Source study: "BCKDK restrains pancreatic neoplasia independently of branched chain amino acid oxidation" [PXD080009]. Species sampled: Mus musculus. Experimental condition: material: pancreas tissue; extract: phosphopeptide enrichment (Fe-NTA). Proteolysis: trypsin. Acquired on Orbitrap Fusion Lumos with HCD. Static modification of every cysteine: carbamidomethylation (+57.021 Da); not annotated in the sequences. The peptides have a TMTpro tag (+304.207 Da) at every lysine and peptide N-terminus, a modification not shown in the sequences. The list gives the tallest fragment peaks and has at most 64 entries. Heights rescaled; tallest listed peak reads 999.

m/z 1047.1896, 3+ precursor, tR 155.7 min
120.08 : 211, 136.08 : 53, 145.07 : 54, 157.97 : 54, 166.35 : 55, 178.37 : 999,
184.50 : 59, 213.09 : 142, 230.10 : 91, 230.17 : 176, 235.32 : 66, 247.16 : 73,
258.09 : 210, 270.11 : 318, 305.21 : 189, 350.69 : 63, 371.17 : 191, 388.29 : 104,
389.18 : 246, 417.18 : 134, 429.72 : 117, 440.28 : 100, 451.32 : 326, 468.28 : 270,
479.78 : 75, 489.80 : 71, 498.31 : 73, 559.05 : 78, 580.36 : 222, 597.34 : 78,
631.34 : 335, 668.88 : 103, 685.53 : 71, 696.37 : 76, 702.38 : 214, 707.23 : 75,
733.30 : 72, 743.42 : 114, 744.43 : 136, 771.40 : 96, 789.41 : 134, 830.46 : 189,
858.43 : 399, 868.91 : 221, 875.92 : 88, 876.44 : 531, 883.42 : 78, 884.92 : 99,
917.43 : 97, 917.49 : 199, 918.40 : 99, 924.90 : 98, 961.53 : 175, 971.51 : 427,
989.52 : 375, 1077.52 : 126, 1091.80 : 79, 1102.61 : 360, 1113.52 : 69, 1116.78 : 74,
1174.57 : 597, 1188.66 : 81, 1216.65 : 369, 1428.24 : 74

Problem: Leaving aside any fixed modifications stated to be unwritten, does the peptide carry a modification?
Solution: None to report.

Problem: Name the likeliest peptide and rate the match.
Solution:
* YYASSILNPDGFLGYPCSSYEK (confidence 99%)

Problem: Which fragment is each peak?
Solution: y7 1174.57; b5 876.44; b6-H2O 971.51; b5-H2O 858.43; b6 989.52; b8 1216.65; b7 1102.61; b2 631.34; y1 451.32; internal PDG 270.11; b1 468.28; y2 580.36; b3 702.38; immonium F 120.08; internal PC 258.09; y5 917.49; intact tag 305.21; y4 830.46; a6 961.53; internal PD 213.09; internal PDGF 417.18; b4 789.41; y6 1077.52; y3 743.42; a1 440.28; b4-H2O 771.40; internal PC-CO 230.10; a8 1188.66; immonium Y 136.08

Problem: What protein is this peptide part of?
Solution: Pancreatic lipase-related protein 2 (Pnliprp2, P17892), residues 301 to 322.

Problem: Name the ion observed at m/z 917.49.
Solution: At m/z 917.49 the ion is y5, which denotes the last 5 residues (SSYEK), charge 1+.

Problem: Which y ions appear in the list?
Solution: y1, y2, y3, y4, y5, y6 and y7.

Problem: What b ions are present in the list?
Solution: b1, b2, b3, b4, b5, b6, b7 and b8.